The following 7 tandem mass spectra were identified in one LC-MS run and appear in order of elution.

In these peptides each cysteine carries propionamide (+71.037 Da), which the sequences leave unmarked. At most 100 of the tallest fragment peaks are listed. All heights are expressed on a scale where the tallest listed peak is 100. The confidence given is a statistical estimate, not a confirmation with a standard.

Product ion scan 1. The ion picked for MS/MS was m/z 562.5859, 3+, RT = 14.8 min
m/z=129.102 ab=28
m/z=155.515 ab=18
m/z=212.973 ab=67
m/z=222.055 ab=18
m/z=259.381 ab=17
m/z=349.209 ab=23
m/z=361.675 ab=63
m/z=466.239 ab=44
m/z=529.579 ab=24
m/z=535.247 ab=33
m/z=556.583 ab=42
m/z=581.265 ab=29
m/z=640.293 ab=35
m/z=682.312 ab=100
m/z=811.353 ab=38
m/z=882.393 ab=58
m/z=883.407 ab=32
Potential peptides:
#1 QAKEEAM[Oxidation]AETDQYR (prob. 0.90)
Identified fragments: y(3) (466.239) | y(4) (581.265) | y(5) (682.312) | y(6) (811.353) | y(7) (882.393) | b(6)-NH3 (640.293) | precursor-H2O+++ (556.583)

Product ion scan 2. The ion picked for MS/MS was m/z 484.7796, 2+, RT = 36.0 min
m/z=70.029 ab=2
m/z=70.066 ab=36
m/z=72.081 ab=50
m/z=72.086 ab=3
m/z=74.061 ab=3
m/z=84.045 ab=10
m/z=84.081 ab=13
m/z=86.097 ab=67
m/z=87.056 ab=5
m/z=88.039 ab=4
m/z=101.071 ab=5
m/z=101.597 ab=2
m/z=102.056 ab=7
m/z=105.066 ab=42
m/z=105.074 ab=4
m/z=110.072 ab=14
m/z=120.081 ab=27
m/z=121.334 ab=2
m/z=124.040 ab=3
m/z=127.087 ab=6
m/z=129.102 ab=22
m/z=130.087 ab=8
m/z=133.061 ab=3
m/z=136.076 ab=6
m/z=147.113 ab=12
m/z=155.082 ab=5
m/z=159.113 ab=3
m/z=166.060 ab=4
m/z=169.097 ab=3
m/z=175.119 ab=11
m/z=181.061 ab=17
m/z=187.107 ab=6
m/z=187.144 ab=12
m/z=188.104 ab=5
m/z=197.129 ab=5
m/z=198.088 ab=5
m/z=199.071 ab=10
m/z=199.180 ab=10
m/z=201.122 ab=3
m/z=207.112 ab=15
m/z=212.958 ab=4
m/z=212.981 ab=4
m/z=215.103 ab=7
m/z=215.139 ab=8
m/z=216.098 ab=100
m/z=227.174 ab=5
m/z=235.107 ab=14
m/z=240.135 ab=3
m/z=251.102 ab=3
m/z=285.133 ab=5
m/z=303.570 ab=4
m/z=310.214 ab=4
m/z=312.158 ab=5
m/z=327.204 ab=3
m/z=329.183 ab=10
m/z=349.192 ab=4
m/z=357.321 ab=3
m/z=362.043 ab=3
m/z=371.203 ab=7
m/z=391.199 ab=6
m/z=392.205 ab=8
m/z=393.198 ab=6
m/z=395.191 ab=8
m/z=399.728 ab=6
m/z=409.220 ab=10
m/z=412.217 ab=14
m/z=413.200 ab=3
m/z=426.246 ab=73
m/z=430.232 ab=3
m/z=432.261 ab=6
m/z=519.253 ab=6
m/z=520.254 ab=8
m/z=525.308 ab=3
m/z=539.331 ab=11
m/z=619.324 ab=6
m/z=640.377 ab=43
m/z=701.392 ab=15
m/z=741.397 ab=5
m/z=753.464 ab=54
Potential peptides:
#1 SQLTIPGPR (prob. 0.90)
Identified fragments: y(1) (175.119) | y(4) (426.246) | y(5) (539.331) | y(7) (753.464) | b(2) (216.098) | b(3) (329.183) | b(4) (430.232) | y(4)-NH3 (409.220) | y(8)-H2O++ (432.261) | b(2)-H2O (198.088) | b(2)-NH3 (199.071) | b(3)-NH3 (312.158) | b(4)-H2O (412.217) | b(4)-NH3 (413.200) | b(5)-H2O (525.308) | a(2) (188.104) | internal-PG-CO (127.087) | internal-PG (155.082) | internal-LT-CO (187.144) | internal-LT-H2O (197.129) | internal-LT (215.139) | P immonium (70.066) | T immonium (74.061) | Q-NH3 immonium (84.045) | L/I immonium (86.097) | Q immonium (101.071)

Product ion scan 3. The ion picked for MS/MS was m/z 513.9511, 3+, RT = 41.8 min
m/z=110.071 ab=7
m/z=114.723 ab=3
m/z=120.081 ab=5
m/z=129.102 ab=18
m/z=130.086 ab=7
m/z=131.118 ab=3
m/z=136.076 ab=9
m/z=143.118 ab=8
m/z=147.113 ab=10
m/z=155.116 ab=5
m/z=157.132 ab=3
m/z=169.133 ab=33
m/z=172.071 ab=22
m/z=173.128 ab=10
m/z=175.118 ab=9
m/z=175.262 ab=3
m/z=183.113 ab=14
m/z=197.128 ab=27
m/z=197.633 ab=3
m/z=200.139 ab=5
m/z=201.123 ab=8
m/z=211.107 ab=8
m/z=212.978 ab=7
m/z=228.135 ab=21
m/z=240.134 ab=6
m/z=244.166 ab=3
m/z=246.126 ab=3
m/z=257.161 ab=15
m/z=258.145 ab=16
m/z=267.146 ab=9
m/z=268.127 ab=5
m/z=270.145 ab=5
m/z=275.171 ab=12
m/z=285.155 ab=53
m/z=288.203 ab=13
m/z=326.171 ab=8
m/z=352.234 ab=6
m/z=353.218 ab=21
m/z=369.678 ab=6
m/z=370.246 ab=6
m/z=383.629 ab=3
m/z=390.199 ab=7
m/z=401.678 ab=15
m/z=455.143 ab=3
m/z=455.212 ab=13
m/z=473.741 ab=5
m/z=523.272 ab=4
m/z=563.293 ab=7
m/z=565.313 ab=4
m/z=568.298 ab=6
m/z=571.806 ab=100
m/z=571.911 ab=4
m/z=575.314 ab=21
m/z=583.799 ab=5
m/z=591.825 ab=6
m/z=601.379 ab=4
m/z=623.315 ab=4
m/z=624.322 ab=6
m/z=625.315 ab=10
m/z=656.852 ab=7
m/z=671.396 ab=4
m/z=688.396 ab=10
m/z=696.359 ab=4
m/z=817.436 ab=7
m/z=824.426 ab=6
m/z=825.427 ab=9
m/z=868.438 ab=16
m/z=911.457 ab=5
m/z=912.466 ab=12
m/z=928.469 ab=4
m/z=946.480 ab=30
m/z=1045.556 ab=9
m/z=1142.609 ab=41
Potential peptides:
#1 INGIPVEELGKDQK (prob. 0.99)
Identified fragments: y(1) (147.113) | y(2) (275.171) | y(3) (390.199) | y(5) (575.314) | y(6) (688.396) | y(7) (817.436) | y(8) (946.480) | y(8)++ (473.741) | y(9) (1045.556) | y(9)++ (523.272) | y(10) (1142.609) | y(10)++ (571.806) | y(12)++ (656.852) | b(2) (228.135) | b(3) (285.155) | y(1)-H2O (129.102) | y(1)-NH3 (130.086) | y(2)-NH3 (258.145) | y(8)-H2O (928.469) | y(10)-NH3++ (563.293) | b(2)-NH3 (211.107) | b(3)-H2O (267.146) | b(3)-NH3 (268.127) | a(2) (200.139) | a(3) (257.161) | internal-PV-CO (169.133) | internal-NG (172.071) | internal-PV (197.128) | internal-PVE (326.171) | internal-PVEE (455.212) | internal-PVEEL (568.298) | internal-PVEELG (625.315)

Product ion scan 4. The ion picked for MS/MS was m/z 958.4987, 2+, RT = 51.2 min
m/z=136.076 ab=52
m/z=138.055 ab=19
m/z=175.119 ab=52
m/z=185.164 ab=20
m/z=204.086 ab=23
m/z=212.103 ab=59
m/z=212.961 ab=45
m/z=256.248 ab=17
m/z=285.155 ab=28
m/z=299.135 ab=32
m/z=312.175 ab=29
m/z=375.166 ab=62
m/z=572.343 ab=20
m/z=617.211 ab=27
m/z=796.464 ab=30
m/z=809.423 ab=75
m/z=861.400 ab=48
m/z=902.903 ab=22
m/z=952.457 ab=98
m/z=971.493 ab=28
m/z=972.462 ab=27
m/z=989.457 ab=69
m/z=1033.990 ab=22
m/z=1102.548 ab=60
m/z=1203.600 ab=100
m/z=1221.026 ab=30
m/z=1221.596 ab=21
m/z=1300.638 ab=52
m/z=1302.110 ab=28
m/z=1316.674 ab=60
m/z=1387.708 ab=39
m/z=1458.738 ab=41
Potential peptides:
#1 VLSGTAALTIQSQEDNLR (prob. 0.90)
Identified fragments: y(1) (175.119) | y(7) (861.400) | y(8) (989.457) | y(9) (1102.548) | y(10) (1203.600) | y(11) (1316.674) | y(12) (1387.708) | y(13) (1458.738) | b(9)-H2O (796.464) | a(2) (185.164)

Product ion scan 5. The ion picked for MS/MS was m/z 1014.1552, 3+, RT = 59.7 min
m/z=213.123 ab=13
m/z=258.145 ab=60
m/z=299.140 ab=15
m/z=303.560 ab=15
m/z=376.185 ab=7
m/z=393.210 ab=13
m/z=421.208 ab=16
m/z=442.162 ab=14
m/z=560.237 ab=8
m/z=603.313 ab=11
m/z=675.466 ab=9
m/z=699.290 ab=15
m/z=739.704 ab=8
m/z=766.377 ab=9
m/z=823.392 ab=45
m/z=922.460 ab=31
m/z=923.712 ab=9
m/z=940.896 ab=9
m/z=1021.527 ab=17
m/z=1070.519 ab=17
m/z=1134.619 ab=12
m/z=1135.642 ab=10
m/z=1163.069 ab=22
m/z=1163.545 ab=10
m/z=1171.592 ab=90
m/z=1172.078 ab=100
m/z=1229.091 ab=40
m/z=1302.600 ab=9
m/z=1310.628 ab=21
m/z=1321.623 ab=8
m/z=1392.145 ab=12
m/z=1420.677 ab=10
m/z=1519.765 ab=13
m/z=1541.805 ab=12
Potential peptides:
#1 TGVYYDPSCTQNVNHGVLVVGYGNLDGK (prob. 0.90)
Identified fragments: y(6) (603.313) | y(7) (766.377) | y(8) (823.392) | y(9) (922.460) | y(10) (1021.527) | y(11) (1134.619) | y(15) (1541.805) | y(22)++ (1171.592) | y(23)++ (1229.091) | y(24)++ (1310.628) | y(25)++ (1392.145) | b(3) (258.145) | b(4) (421.208) | b(6) (699.290) | y(20)-H2O++ (1070.519) | y(22)-NH3++ (1163.069) | a(4) (393.210) | internal-YYD (442.162)

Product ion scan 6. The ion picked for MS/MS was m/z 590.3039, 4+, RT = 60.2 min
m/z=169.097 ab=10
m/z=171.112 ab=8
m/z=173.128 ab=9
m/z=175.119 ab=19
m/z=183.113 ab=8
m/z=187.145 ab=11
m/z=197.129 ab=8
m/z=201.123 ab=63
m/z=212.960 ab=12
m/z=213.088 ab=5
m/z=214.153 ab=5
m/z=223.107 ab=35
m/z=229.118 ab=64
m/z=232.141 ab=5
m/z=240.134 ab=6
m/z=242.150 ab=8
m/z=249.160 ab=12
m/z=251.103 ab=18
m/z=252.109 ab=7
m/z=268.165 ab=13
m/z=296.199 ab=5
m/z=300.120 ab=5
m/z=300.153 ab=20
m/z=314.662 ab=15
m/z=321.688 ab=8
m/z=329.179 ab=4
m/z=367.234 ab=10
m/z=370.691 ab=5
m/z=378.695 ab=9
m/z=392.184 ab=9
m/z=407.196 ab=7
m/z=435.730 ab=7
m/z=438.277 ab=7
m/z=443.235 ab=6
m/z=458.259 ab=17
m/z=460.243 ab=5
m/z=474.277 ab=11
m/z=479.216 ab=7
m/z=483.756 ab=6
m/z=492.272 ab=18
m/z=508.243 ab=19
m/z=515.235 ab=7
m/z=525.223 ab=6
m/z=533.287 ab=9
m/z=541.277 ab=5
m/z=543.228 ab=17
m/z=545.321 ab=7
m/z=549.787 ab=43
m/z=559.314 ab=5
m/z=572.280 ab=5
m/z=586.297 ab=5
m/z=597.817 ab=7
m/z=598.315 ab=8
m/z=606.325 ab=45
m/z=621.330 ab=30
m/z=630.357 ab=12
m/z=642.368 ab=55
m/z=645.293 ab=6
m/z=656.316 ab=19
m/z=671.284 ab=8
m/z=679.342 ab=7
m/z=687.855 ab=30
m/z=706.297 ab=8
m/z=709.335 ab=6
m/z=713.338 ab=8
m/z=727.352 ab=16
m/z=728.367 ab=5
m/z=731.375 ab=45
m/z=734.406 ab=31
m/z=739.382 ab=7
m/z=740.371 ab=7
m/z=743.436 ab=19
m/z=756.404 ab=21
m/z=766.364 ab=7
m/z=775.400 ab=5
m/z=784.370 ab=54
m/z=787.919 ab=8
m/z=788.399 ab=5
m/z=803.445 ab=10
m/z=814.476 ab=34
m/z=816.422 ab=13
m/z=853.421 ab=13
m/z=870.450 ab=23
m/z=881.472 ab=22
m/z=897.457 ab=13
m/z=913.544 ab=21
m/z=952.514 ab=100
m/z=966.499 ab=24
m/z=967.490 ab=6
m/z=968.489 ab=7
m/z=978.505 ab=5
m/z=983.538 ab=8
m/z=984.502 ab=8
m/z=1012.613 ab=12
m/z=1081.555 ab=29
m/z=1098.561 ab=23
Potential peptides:
#1 GGHSGFLAGLSYLDLNNPAGNKR (prob. 0.99)
Identified fragments: y(1) (175.119) | y(4) (474.277) | y(5) (545.321) | y(6) (642.368) | y(6)++ (321.688) | y(7) (756.404) | y(8) (870.450) | y(8)++ (435.730) | y(9) (983.538) | y(9)++ (492.272) | y(10) (1098.561) | y(10)++ (549.787) | y(11)++ (606.325) | y(12)++ (687.855) | y(13)++ (731.375) | y(14)++ (787.919) | y(15)++ (816.422) | b(3) (252.109) | b(6) (543.228) | b(7) (656.316) | b(8) (727.352) | b(9) (784.370) | b(10) (897.457) | b(11) (984.502) | y(7)-NH3 (739.382) | y(8)-NH3 (853.421) | y(9)-NH3 (966.499) | y(9)-NH3++ (483.756) | y(10)-NH3++ (541.277) | y(11)-NH3++ (597.817) | b(6)-H2O (525.223) | b(8)-H2O (709.335) | b(9)-H2O (766.364) | a(6) (515.235) | internal-PA (169.097) | internal-GL (171.112) | internal-LS-CO (173.128) | internal-LS-H2O (183.113) | internal-LS (201.123) | internal-SY-CO (223.107) | internal-LAG (242.150) | internal-SY (251.103) | internal-AGLS (329.179) | internal-YLD (392.184) | internal-SYLD (479.216) | y(11)-NH3++ 13C (598.315)
Looks chimeric with: VEAFLITMEK, charge 2, m/z 590.82; its peaks: b(2) (229.118) | b(3) (300.153) | y(3) (407.196) | y(4) (508.243) | y(5) (621.330) | y(6) (734.406) | y(8) (952.514) | y(9) (1081.555)

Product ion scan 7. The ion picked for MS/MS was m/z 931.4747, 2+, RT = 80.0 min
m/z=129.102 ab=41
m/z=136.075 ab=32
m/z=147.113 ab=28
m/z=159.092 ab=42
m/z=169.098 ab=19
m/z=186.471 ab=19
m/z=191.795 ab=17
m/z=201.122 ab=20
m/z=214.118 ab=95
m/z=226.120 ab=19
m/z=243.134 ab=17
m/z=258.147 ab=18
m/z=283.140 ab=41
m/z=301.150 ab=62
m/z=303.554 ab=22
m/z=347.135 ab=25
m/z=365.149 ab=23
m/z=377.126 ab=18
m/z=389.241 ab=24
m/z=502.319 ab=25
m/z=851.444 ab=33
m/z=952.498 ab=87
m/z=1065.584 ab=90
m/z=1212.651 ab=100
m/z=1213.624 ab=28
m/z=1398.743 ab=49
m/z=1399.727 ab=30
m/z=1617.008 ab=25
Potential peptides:
#1 VNSYWFITADYLIEK (prob. 0.99)
Identified fragments: y(1) (147.113) | y(3) (389.241) | y(4) (502.319) | y(7) (851.444) | y(8) (952.498) | y(9) (1065.584) | y(10) (1212.651) | y(11) (1398.743) | b(2) (214.118) | b(3) (301.150) | y(1)-H2O (129.102) | y(2)-H2O (258.147) | b(3)-H2O (283.140) | internal-IE (243.134) | Y immonium (136.075) | W immonium (159.092)

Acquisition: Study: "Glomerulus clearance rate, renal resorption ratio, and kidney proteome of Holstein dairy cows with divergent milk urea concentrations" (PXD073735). The sample was taken from Bos taurus. Sample conditions: strain: German Holstein; material: kidney cortex and medulla; medium: total mixed ration, 15% crude protein. The protease here was trypsin. Source instrument: Q Exactive HF.